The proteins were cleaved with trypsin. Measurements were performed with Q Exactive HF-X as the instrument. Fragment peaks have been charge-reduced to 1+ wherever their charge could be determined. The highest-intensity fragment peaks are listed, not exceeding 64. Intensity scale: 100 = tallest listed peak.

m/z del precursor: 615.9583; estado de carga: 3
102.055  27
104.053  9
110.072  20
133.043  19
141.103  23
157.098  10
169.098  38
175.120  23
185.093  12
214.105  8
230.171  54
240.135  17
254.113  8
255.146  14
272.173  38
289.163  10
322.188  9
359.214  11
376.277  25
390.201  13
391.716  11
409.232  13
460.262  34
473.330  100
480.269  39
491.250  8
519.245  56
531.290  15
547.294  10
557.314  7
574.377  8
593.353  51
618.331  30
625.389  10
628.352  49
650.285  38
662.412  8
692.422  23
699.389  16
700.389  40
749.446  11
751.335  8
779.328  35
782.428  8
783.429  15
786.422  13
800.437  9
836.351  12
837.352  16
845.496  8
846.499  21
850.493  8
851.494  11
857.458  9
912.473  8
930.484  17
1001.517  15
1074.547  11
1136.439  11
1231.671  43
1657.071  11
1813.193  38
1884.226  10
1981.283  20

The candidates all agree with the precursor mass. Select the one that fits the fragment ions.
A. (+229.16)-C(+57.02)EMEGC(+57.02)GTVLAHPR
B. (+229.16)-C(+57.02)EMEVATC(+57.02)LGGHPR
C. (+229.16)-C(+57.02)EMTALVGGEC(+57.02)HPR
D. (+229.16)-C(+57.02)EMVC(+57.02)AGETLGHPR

Candidate A.

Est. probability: 0.99
Assignments: 102.055 (imm. E); 104.053 (imm. M); 110.072 (imm. H); 133.043 (imm. C(cam)); 175.120 (y1); 230.171 (whole tag); 255.146 (y2-NH3); 272.173 (y2); 322.188 (int LAH); 390.201 (b1); 409.232 (y3); 480.269 (y4); 491.250 (a2); 519.245 (b2); 593.353 (y5); 650.285 (b3); 692.422 (y6); 751.335 (a4); 779.328 (b4); 836.351 (b5); 850.493 (y8); 1136.439 (b8-H2O)